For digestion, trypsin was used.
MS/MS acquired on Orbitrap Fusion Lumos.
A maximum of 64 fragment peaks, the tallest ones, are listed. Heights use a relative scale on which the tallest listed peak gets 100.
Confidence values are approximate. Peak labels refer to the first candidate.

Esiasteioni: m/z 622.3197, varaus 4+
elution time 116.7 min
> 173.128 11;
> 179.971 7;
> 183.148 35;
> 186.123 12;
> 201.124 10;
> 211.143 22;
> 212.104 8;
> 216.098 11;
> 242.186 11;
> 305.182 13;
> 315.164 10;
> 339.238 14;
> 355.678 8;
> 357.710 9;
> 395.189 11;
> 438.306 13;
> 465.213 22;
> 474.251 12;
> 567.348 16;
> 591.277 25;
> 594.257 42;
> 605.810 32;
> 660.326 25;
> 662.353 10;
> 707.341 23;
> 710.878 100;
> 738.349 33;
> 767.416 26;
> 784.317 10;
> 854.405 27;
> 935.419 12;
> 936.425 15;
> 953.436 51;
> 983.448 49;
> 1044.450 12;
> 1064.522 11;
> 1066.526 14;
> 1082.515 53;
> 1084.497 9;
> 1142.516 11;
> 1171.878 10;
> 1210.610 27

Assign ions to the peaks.
183.15 = internal LP-CO, 186.12 = b2, 201.12 = y2-NH3, 211.14 = internal LP, 216.10 = internal SQ, 242.19 = internal LK, 305.18 = y3, 315.16 = b3, 339.24 = internal PLK, 438.31 = internal PLKV, 465.21 = y4, 474.25 = y12+++, 567.35 = internal PLKVE, 591.28 = b5, 594.26 = y5, 605.81 = y10++, 662.35 = y11++, 707.34 = y6, 710.88 = y12++, 738.35 = b6, 767.42 = y13++, 854.41 = y7, 935.42 = b8-H2O, 936.43 = b8-NH3, 953.44 = b8, 983.45 = y8, 1064.52 = y9-H2O, 1066.53 = b9, 1082.52 = y9, 1210.61 = y10

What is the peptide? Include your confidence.
GKEFEFSQLPLKVEFLEC[Carbamidomethyl]SAK
Match confidence: 99%

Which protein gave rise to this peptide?
Signal recognition particle receptor subunit beta (SRPRB, Q9Y5M8), residues 229 to 249.